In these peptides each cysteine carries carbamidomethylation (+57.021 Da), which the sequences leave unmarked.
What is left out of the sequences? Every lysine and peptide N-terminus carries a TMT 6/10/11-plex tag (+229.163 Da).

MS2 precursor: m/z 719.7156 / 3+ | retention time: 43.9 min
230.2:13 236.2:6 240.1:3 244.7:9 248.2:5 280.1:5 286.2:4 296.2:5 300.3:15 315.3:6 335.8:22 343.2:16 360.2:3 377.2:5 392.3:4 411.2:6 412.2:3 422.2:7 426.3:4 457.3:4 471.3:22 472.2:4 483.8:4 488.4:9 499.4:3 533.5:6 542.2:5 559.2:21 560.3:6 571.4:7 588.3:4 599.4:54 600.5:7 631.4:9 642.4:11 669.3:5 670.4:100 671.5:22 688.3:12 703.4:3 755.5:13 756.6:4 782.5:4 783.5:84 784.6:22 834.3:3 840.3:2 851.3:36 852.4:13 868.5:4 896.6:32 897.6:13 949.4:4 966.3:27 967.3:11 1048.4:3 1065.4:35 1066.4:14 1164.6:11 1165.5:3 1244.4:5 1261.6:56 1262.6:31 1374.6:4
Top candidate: LQQALLPVVDYEHCSR
Posterior probability: 99%
Mods: only the fixed ones
Molecular formula: C92[13C]4H154N25[15N]O28S
Monoisotopic mass: 2156.1251 Da
Residues whose order the peaks leave open: C14-R16
Marked peaks:
280.1: y4++
300.3: b3++
315.3: a1+
335.8: b4++ or y5-H2O++
343.2: b1+
422.2: y3+
426.3: y6++
471.3: b2+
472.2: b2+ isotope
483.8: y7++
533.5: y8++
542.2: y4-NH3+
559.2: y4+
560.3: y4+ isotope
571.4: a3+
599.4: b3+
600.5: b3+ isotope
631.4: y10++
642.4: a4+
670.4: b4+
671.5: b4+ isotope
688.3: y5+
755.5: a5+
783.5: b5+
784.6: b5+ isotope
834.3: y6-NH3+
851.3: y6+
852.4: y6+ isotope
896.6: b6+
897.6: b6+ isotope
949.4: y7-NH3+
966.3: y7+
967.3: y7+ isotope
1048.4: y8-NH3+
1065.4: y8+
1066.4: y8+ isotope
1164.6: y9+
1165.5: y9+ isotope
1261.6: y10+
1262.6: y10+ isotope
1374.6: y11+

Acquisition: The sample was sourced from Mus musculus. Proteins were proteolysed with trypsin. Measurements were performed with Orbitrap Eclipse as the instrument. Low-resolution MS/MS; allow 0.5 m/z on fragment masses.